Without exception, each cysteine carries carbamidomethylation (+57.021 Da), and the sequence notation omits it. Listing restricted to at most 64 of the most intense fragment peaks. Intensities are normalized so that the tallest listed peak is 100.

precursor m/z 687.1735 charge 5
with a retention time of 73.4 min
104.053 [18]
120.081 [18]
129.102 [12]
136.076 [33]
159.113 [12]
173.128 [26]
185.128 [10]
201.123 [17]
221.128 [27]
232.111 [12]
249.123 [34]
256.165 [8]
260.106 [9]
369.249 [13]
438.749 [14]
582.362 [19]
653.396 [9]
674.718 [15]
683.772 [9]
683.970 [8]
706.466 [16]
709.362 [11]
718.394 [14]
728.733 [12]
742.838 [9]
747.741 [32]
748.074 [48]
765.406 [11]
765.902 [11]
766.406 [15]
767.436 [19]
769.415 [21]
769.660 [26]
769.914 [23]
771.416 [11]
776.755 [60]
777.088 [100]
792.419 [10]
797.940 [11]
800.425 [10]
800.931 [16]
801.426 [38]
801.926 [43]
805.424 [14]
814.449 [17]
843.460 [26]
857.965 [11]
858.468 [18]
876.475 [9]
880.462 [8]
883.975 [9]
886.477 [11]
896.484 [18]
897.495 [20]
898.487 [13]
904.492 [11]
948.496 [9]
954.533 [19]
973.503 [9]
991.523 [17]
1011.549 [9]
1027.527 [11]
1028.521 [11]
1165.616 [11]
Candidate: [Gln->pyro-Glu]-QKDHLLSVSLSGYINYLDRNNPSKPLHVIK
ID confidence: 0.90
Could also be: none
Calculated monoisotopic mass: 3430.8361 Da | Precursor error: -1.5 ppm | Matched intensity: 43% | Bond coverage: 10 of 29 | Source protein: WD repeat-containing protein 1 (WDR1, O75083) | Location: 288-317 | Organism: Homo sapiens | Observed mass: 3430.831 Da | Residues the ladder does not order: Q1-L6, Y13-I14, Y16-K24, P25-K30
Labelled peaks:
104.053 [18] [n/a]
120.081 [18] [n/a]
129.102 [12] [y1-H2O]
136.076 [33] [imm. Y]
159.113 [12] [n/a]
173.128 [26] [n/a]
185.128 [10] [n/a]
201.123 [17] [n/a]
221.128 [27] [n/a]
232.111 [12] [n/a]
249.123 [34] [n/a]
256.165 [8] [n/a]
260.106 [9] [n/a]
369.249 [13] [n/a]
438.749 [14] [n/a]
582.362 [19] [n/a]
653.396 [9] [n/a]
674.718 [15] [n/a]
683.772 [9] [precursor-NH3^5]
683.970 [8] [precursor-NH3^5 isotope]
706.466 [16] [y6]
709.362 [11] [n/a]
718.394 [14] [b6]
728.733 [12] [y18+++]
742.838 [9] [n/a]
747.741 [32] [y19+++]
748.074 [48] [y19+++ isotope]
765.406 [11] [n/a]
765.902 [11] [n/a]
766.406 [15] [n/a]
767.436 [19] [n/a]
769.415 [21] [n/a]
769.660 [26] [n/a]
769.914 [23] [n/a]
771.416 [11] [n/a]
776.755 [60] [y20+++]
777.088 [100] [y20+++ isotope]
792.419 [10] [n/a]
797.940 [11] [n/a]
800.425 [10] [n/a]
800.931 [16] [n/a]
801.426 [38] [n/a]
801.926 [43] [n/a]
805.424 [14] [b7]
814.449 [17] [y21+++]
843.460 [26] [y22+++]
857.965 [11] [n/a]
858.468 [18] [n/a]
876.475 [9] [y23+++]
880.462 [8] [n/a]
883.975 [9] [n/a]
886.477 [11] [b8-H2O]
896.484 [18] [n/a]
897.495 [20] [y15++]
898.487 [13] [n/a]
904.492 [11] [b8]
948.496 [9] [n/a]
954.533 [19] [y16++]
973.503 [9] [b9-H2O]
991.523 [17] [b9]
1011.549 [9] [n/a]
1027.527 [11] [n/a]
1028.521 [11] [n/a]
1165.616 [11] [n/a]

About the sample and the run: The sample originates from Homo sapiens. Sample conditions: strain: Jurkat; extract: K-GG peptide immunoprecipitation; method: SILAC triple labelling (light/medium/heavy), basic reversed-phase fractionation; fraction: basic reversed-phase fraction 2. The fragments were produced by HCD.